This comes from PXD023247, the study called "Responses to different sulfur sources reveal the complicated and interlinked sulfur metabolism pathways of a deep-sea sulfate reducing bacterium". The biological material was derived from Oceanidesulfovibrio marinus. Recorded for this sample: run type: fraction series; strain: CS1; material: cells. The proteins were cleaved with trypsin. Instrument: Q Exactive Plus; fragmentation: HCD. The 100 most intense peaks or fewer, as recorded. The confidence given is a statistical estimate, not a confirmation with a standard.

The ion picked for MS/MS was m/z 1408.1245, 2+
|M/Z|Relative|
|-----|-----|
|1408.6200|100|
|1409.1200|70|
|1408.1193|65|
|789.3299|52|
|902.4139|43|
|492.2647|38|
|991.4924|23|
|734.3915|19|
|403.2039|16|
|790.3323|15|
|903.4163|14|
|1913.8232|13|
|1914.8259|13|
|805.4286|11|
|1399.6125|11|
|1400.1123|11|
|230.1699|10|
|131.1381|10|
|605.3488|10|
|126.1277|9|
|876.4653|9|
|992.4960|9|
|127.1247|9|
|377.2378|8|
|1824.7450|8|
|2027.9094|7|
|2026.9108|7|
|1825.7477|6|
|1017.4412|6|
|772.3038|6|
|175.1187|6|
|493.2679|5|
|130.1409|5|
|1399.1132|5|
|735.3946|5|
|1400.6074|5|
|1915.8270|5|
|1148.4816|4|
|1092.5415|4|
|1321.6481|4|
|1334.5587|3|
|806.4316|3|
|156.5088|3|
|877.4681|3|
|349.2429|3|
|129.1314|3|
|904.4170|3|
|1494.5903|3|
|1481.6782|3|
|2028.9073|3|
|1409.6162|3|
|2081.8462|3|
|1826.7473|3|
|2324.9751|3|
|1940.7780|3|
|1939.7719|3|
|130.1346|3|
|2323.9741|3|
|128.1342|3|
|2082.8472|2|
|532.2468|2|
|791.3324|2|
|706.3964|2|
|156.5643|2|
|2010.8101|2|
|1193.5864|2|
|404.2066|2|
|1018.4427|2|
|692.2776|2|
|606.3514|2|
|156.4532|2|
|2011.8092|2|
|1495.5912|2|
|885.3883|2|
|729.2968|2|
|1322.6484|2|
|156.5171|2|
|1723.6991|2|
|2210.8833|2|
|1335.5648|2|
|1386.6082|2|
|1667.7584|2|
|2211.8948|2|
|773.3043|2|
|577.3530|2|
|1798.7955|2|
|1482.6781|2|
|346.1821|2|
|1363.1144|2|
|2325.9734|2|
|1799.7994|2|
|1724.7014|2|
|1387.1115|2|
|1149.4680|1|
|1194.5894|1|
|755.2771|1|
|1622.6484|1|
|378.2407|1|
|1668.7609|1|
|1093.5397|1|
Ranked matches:
  [TMT6plex]-FDIEAADTTQC[Carbamidomethyl]WMDIPC[Carbamidomethyl]EGGNR	0.99
Mods: a TMT 6/10/11-plex tag on the N-terminus, carbamidomethylation on C11 and carbamidomethylation on C17
Precursor mass error: +3.3 ppm
Matched intensity: 98%
Backbone bonds with an ion: 20 of 21
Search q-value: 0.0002
Source protein: Adenylyl-sulfate reductase subunit beta (aprB, A0A6P1ZM66)
Residues: 146-167
Neutral mass: 2814.234 Da
Fragment matches:
126.13 tag reporter
127.12 tag reporter
128.13 tag reporter
129.13 tag reporter
130.13 tag reporter
130.14 tag reporter
131.14 tag reporter
175.12 y(1)
230.17 whole tag
346.18 y(3)
349.24 a(1)
377.24 b(1)
378.24 b(1) iso1
403.20 y(4)
404.21 y(4) iso1
492.26 b(2)
493.27 b(2) iso1
532.25 y(5)
577.35 a(3)
605.35 b(3)
606.35 b(3) iso1
692.28 y(6)
706.40 a(4)
734.39 b(4)
735.39 b(4) iso1
772.30 y(7)-NH3
773.30 y(7)-NH3 iso1
789.33 y(7)
790.33 y(7) iso1
791.33 y(7) iso2
805.43 b(5)
806.43 b(5) iso1
876.47 b(6)
877.47 b(6) iso1
885.39 y(8)-NH3
902.41 y(8)
903.42 y(8) iso1
904.42 y(8) iso2
991.49 b(7)
992.50 b(7) iso1
1017.44 y(9)
1018.44 y(9) iso1
1092.54 b(8)
1093.54 b(8) iso1
1148.48 y(10)
1193.59 b(9)
1194.59 b(9) iso1
1321.65 b(10)
1322.65 b(10) iso1
1334.56 y(11)
1335.56 y(11) iso1
1399.11 precursor-H2O^2
1399.61 precursor-NH3^2
1400.11 precursor-NH3^2 iso1
1400.61 precursor-NH3^2 iso2
1408.12 precursor^2
1408.62 precursor^2 iso1
1409.12 precursor^2 iso2
1409.62 precursor^2 iso3
1481.68 b(11)
1482.68 b(11) iso1
1494.59 y(12)
1495.59 y(12) iso1
1622.65 y(13)
1667.76 b(12)
1668.76 b(12) iso1
1723.70 y(14)
1724.70 y(14) iso1
1798.80 b(13)
1799.80 b(13) iso1
1824.75 y(15)
1825.75 y(15) iso1
1826.75 y(15) iso2
1913.82 b(14)
1914.83 b(14) iso1
1915.83 b(14) iso2
1939.77 y(16)
1940.78 y(16) iso1
2010.81 y(17)
2011.81 y(17) iso1
2026.91 b(15)
2027.91 b(15) iso1
2028.91 b(15) iso2
2081.85 y(18)
2082.85 y(18) iso1
2210.88 y(19)
2211.89 y(19) iso1
2323.97 y(20)
2324.98 y(20) iso1
2325.97 y(20) iso2